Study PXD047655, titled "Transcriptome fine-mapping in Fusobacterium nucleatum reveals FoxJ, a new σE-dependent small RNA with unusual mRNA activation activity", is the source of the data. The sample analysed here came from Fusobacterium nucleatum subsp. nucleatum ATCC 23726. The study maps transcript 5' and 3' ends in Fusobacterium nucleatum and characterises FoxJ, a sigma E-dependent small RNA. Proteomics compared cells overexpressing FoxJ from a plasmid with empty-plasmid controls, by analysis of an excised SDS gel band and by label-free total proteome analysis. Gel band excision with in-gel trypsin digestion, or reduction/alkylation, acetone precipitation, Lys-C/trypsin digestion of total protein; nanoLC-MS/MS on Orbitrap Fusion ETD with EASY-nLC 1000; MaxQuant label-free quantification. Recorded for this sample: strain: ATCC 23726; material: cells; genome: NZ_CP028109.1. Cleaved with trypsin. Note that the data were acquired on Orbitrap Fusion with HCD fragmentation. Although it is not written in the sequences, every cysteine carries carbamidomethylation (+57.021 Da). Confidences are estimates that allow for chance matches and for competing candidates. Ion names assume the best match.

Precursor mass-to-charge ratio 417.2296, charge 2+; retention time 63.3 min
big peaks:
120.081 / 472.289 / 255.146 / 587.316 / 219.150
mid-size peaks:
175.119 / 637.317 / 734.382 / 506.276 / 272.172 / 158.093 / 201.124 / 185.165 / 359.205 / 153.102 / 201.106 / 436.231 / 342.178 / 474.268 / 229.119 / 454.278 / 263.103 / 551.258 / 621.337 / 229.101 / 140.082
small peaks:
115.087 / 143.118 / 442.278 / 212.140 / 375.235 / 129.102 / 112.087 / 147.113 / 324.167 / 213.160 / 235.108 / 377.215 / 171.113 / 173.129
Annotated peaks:
175.119,y1
272.172,y2
359.205,y3
472.289,y4
587.316,y5
734.382,y6
158.093,y1-NH3
255.146,y2-NH3
342.178,y3-NH3
454.278,y4-H2O
219.150,a2
173.129,internal LS-CO
201.124,internal LS
229.119,internal DL
235.108,internal FD-CO
263.103,internal FD
112.087,imm(R-NH3)
120.081,imm(F)
Candidate: VFDLSPR 0.99
Modified residues: none
Bonds covered: 6 of 6
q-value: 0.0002
Species: Fusobacterium nucleatum
Precursor neutral mass: 832.445 Da
Order not fixed by the main ion series: none